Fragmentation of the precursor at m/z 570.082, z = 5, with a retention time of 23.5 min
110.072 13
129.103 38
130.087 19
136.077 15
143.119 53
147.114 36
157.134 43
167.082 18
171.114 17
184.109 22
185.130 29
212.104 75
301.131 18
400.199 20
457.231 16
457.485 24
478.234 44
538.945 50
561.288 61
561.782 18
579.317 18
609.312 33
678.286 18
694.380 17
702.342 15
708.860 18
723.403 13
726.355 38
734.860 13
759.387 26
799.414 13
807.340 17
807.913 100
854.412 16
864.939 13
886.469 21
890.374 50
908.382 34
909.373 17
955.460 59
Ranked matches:
1) YHVYDETIPNPTDENVHKGVEVYK | 99%
Modifications: none
Elemental formula: C128H188N32O42
Intensity explained: 54%
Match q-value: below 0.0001
Protein: L-threonine dehydrogenase (C3Y92_00550, A0A4P6HFU0)
Measured neutral mass: 2845.374 Da
Order not fixed by the main ion series: Y1-H2, Y4-D5, D13-K18, G19-Y23
Matched peaks:
y1 147.114
y6 694.380
y12++ 708.860
y13++ 759.387
y14++ 807.913
y14+++ 538.945
y15++ 864.939
y16+++ 609.312
b2 301.131
b3 400.199
b5 678.286
b6 807.340
b7 908.382
y1-H2O 129.103
y1-NH3 130.087
b7-H2O 890.374
int PN-CO 184.109
int PN 212.104
immonium H 110.072
immonium Y 136.077
Probably co-isolated: ALTQM[+15.9949]GDFLK, 2+, precursor 570.29. Ions: b2 185.130, y5 579.317, y6 726.355, y7 854.412, y8 955.460

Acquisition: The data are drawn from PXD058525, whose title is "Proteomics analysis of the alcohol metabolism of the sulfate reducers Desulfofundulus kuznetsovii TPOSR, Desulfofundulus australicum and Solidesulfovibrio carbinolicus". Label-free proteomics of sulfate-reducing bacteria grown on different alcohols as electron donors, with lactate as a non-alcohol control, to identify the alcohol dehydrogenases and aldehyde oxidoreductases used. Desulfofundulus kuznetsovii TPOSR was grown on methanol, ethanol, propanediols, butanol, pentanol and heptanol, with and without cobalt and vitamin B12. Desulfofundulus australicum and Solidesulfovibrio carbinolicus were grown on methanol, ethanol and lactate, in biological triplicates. Conditions of this sample: material: cells; genotype: wild type; treatment: electron donor: methanol; dose: 20 mM; medium: sulfate basal medium with cobalt and vitamin B12; time: mid-exponential phase. The proteins underwent trypsin digestion. The instrument in this experiment was Orbitrap Exploris 480; ions were fragmented by HCD.